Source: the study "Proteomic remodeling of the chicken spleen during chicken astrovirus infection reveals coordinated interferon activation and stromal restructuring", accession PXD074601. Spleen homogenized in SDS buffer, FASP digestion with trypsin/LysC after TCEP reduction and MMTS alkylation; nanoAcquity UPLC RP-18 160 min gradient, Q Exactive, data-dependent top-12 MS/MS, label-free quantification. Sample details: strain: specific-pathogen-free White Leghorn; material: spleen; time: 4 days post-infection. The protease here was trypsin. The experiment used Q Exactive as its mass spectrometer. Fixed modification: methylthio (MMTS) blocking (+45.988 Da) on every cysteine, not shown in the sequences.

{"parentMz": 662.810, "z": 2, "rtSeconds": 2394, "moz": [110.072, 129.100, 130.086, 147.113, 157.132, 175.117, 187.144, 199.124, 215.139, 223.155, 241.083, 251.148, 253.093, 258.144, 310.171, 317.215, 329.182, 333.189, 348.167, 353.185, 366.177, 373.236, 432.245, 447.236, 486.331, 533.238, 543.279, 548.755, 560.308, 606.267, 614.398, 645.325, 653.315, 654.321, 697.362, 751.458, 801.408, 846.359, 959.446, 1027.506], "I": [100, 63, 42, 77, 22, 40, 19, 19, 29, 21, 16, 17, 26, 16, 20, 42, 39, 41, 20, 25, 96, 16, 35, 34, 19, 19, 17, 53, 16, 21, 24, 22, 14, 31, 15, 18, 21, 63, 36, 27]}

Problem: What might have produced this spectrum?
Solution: IDHICHQN[+0.9840]GIK (98%)

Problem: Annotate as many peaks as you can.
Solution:
imm H: 110.072
y1-NH3: 130.086
y1: 147.113
int. HI-CO: 223.155
int. HI: 251.148
int. DH: 253.093
y3: 317.215
b3-H2O: 348.167
b3: 366.177
y4: 432.245
y5-NH3: 543.279
y9²⁺: 548.755
y5: 560.308
y10²⁺: 606.267
y6: 697.362
y7: 846.359
y8: 959.446

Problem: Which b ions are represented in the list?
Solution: b3.

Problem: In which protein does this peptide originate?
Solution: SUMO-activating enzyme subunit 1 (CCDC9, A0A8V0Y3F7), residues 145 to 155.